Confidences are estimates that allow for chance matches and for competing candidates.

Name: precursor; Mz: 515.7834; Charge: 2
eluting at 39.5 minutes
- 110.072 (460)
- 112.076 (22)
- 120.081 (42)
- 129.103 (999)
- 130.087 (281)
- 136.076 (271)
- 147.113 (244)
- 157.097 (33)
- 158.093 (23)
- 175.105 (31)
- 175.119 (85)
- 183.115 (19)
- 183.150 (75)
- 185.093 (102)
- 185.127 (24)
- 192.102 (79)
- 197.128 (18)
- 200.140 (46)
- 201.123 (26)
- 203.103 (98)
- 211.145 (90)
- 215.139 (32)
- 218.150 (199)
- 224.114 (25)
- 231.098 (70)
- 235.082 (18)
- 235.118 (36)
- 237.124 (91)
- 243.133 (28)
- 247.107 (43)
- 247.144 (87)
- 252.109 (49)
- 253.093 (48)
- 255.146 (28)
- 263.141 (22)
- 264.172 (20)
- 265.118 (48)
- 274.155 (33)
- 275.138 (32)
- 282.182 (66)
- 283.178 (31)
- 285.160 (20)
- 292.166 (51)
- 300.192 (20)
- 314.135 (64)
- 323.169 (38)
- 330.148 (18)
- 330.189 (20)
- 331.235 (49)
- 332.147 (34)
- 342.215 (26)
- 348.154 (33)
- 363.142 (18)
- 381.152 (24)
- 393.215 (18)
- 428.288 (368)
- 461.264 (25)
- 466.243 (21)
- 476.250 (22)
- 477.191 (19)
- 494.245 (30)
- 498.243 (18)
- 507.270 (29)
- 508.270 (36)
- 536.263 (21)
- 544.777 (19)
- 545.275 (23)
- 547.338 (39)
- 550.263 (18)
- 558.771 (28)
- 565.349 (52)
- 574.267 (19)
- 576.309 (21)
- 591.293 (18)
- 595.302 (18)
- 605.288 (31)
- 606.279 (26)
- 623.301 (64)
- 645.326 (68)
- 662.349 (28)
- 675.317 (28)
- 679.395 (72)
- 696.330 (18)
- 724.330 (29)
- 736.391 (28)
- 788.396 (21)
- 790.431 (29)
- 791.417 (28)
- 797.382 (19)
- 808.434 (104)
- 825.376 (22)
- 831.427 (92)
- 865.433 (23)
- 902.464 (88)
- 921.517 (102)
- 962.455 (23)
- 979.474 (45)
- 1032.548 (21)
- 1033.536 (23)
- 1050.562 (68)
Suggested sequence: KASVHFWR
Reliability: highly likely, 95%
PTMs: none
Elemental formula: C49H71N15O10
Matched intensity: 16%
Protein's organism: Bombyx mori
Order not shown by the fragments: S3-V4, F6-W7
Annotated peaks:
mz,ion
175.12,y1 +R
508.27,y3 +FW
645.33,y4 +H
323.17,y4^2
831.43,y6 +SV
902.46,y7 +A
200.14,b2 +KA
158.09,y1-NH3
183.12,b2-NH3
507.27,parent-NH3^2
110.07,H immonium
120.08,F immonium
Likely also present: KYTTELENHPLAK/3 at m/z 515.28, with y1 147.11, y2 218.15, b2 292.17, y3 331.24, b3 393.22, y4 428.29, y5 565.35, b5 623.30, b6 736.39, y7 808.43, b7 865.43, y8 921.52, b8 979.47, y9 1050.56

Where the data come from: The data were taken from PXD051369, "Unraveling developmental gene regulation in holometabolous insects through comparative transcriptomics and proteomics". Derived from Bombyx mori. The proteins had been digested by trypsin. MS/MS on Orbitrap Exploris 480, fragmentation by HCD.